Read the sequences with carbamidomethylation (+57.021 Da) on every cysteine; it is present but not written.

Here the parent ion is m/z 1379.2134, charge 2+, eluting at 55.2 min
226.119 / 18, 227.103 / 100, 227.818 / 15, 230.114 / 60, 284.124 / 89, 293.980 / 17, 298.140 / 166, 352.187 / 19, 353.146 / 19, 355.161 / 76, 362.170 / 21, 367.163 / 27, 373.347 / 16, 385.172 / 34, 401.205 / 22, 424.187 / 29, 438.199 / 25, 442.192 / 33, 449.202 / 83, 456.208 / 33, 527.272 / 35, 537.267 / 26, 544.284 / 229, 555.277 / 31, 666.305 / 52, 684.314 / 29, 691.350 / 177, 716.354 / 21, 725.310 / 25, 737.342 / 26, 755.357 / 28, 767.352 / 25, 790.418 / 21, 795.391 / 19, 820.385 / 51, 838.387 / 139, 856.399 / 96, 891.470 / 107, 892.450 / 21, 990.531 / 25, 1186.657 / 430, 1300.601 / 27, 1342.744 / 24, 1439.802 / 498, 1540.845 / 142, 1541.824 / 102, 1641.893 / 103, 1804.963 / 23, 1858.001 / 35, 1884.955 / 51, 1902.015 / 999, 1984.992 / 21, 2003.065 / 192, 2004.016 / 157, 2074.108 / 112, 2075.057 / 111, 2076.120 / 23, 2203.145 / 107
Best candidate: GPEASIEATPYTTPGVPVVTVFPSGQR, probability 0.99
Calculated mass: 2756.4021 Da
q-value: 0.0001
Protein match: Fibronectin type III domain protein (MXAN_4796, Q1D315)
Neutral mass: 2756.412 Da
Residues whose order the peaks leave open: G1-E3, G15-V16, P17-V18, P23-R27
Peaks accounted for: y5 = 544.284, y6 = 691.350, y7 = 790.418, y8 = 891.470, y9 = 990.531, y11 = 1186.657, y13 = 1342.744, y14 = 1439.802, y15 = 1540.845, y16 = 1641.893, y17 = 1804.963, y18 = 1902.015, y19 = 2003.065, y20 = 2074.108, y21 = 2203.145, b3 = 284.124, b4 = 355.161, b5 = 442.192, b6 = 555.277, b7 = 684.314, b8 = 755.357, b9 = 856.399, b5-H2O = 424.187, b6-H2O = 537.267, b7-H2O = 666.305, b8-H2O = 737.342, b9-H2O = 838.387, b13-H2O = 1300.601, internal-PE = 227.103, internal-PEA = 298.140, internal-TPY = 362.170, internal-PEAS = 385.172, internal-EASI = 401.205

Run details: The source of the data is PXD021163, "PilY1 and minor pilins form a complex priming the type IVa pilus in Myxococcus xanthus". The biological source of the sample is Myxococcus xanthus DK 1622. Experimental condition: strain: DK1622 derivative. Peptides were produced with trypsin as the protease. MS/MS acquired on Q Exactive.